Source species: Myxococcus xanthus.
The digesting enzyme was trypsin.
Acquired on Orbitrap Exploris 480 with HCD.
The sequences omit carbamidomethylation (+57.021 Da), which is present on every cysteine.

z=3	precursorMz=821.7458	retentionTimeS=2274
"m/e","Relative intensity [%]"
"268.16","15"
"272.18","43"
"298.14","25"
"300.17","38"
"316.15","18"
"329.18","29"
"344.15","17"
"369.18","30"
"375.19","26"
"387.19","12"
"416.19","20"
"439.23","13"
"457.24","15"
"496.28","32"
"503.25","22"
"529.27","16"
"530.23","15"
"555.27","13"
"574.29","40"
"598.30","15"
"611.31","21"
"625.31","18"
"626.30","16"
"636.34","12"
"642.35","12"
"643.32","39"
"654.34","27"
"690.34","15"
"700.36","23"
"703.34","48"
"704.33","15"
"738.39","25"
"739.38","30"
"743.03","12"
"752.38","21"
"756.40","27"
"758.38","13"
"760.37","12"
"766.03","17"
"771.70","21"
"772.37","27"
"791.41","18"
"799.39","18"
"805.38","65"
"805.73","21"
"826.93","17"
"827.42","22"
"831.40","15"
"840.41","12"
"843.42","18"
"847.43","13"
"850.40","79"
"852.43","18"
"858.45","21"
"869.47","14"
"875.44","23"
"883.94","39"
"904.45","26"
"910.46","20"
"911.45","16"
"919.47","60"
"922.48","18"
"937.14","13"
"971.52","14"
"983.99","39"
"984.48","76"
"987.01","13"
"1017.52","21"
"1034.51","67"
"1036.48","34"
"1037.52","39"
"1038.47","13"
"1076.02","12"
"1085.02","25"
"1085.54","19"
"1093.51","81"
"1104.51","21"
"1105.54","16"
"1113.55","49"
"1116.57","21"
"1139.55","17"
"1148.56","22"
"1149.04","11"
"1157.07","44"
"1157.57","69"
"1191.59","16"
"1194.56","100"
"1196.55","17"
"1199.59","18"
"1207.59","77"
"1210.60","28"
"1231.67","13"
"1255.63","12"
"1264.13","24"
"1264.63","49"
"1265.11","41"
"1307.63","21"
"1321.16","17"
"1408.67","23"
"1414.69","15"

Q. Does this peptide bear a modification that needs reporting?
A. No, none to report.

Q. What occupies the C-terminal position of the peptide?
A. Arginine, written R.

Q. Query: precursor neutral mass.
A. With 1.00728 as the proton mass, (m/z − 1.00728) × 3 = 2462.216 Da.

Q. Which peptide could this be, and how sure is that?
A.
1. VESAPAVTTAQTLTGWFEAQAER [firm, 99%]

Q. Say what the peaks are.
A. {"y3": 375.19, "y4": 503.25, "y5": 574.29, "y6": 703.34, "y7": 850.40, "y8": 1036.48, "y9": 1093.51, "y10": 1194.56, "y11": 1307.63, "y12": 1408.67, "b3": 316.15, "b4": 387.19, "b6": 555.27, "b7": 654.34, "b3-H2O": 298.14, "b4-H2O": 369.18, "b7-H2O": 636.34, "b11-H2O": 1037.52, "b12-NH3": 1139.55, "internal-PAV": 268.16}

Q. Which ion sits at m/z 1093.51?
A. The signal at m/z 1093.51 corresponds to y9, namely the last 9 residues (GWFEAQAER), charge 1+.

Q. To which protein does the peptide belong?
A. Nonribosomal peptide synthetase (mchB, A0A1P8VQ96), residues 493 to 515.

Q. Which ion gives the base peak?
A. m/z 1194.56 is identified as y10, representing the last 10 residues (TGWFEAQAER), charge 1+.

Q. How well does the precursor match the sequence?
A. The calculated m/z is 821.7432, so the error is +3.2 ppm.